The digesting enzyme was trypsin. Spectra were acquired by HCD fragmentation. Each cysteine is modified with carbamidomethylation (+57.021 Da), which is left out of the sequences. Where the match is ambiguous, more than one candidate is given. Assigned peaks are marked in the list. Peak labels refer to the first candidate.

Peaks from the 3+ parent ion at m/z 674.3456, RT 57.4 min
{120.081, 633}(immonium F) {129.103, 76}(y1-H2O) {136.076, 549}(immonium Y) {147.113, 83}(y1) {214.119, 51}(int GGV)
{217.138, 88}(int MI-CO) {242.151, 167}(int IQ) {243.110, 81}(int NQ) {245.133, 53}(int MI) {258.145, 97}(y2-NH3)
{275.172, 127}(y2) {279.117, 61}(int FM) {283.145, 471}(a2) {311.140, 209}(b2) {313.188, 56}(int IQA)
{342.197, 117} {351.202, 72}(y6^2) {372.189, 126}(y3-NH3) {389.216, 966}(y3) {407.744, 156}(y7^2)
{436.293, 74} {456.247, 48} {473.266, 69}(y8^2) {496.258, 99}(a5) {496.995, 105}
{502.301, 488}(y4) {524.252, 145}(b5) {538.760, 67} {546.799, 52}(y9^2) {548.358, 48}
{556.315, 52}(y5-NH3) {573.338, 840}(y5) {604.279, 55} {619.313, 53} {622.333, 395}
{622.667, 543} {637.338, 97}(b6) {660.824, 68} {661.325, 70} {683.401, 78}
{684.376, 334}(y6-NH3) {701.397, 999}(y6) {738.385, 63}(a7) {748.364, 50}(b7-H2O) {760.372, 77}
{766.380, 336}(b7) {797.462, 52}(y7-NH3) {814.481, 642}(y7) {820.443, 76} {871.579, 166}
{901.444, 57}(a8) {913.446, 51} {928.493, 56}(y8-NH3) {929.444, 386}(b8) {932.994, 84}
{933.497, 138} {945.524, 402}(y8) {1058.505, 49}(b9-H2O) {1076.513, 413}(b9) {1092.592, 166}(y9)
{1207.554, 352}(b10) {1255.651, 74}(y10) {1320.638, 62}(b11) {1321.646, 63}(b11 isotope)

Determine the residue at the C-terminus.
Lysine (K).

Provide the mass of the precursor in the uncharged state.
(m/z − 1.00728) × 3 = 2020.015 Da.

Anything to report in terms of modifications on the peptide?
No, nothing to report.

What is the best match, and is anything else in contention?
* YFGGVLEYFMIQALNQK | 99%

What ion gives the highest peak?
m/z 701.397 is identified as y6, representing the last 6 residues (QALNQK), charge 1+.

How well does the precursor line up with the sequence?
That is an error of +1.1 ppm, since the calculated m/z is 674.3449.